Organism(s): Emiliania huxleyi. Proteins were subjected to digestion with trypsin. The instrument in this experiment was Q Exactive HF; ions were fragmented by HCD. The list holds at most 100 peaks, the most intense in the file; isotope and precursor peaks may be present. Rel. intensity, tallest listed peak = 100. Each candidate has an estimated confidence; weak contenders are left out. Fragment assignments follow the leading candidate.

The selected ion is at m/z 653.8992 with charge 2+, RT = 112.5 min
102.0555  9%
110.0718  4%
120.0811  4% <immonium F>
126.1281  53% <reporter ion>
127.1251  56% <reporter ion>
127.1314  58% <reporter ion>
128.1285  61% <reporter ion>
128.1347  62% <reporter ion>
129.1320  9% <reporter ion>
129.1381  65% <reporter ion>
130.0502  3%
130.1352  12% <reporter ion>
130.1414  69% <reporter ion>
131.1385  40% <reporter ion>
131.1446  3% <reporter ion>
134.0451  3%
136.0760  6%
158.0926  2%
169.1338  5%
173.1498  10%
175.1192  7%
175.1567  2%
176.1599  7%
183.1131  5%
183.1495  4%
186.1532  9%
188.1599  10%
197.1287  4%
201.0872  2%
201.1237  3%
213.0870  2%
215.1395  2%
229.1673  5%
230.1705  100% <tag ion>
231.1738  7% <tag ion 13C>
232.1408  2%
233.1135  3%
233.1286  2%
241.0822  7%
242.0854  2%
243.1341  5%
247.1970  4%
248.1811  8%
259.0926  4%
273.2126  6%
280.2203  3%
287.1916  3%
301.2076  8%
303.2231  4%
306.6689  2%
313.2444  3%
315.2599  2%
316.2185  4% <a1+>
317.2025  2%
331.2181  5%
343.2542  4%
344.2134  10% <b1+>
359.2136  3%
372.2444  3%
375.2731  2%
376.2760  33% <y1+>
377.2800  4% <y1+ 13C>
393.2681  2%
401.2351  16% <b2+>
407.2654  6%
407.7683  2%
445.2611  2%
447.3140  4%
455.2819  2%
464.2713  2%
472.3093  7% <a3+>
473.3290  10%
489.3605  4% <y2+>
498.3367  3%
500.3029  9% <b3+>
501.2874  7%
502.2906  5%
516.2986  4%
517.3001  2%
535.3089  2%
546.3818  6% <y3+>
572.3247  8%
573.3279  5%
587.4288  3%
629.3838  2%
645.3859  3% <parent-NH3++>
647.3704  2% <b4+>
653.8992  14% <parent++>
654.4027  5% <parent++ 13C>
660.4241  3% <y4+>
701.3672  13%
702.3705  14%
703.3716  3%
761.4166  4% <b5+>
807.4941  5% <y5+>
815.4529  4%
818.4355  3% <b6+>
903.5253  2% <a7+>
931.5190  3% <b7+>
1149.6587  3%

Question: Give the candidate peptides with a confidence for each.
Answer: [+229.1629]-NGVFNGLK[+229.1629]
Confidence: 99%
Other possibilities: none in contention

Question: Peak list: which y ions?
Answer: y1, y2, y3, y4 and y5.